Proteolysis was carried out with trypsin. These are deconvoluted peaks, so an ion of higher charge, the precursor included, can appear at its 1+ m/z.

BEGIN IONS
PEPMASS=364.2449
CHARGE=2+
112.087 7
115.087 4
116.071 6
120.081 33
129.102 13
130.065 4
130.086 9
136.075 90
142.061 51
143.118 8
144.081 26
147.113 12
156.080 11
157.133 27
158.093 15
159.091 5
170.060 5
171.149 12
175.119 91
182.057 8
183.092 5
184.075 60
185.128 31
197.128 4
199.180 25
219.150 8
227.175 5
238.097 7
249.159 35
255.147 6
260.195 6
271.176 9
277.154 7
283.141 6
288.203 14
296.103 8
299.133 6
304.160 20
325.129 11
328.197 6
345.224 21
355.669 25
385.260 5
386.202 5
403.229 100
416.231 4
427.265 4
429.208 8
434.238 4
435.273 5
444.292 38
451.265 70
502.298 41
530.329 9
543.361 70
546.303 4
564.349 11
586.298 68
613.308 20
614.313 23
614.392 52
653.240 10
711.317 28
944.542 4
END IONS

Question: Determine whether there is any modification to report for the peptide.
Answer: None to report.

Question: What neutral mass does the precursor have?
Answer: Computed: 726.475 Da. Method: (m/z − 1.00728) × 2.

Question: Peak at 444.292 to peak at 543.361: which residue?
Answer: Subtraction gives 99.069, which matches the residue mass of valine (V) (99.068).

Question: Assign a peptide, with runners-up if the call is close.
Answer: IAVVGLR [99%]

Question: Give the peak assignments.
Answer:
immonium R-NH3: 112.087
a2: 157.133
y1-NH3: 158.093
y1: 175.119
b2: 185.128
y2-NH3: 271.176
y2: 288.203
y3-NH3: 328.197
y3: 345.224
y4-NH3: 427.265
y4: 444.292
y5: 543.361
y6: 614.392

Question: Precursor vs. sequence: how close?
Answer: +0.1 ppm, based on a calculated m/z of 364.2449.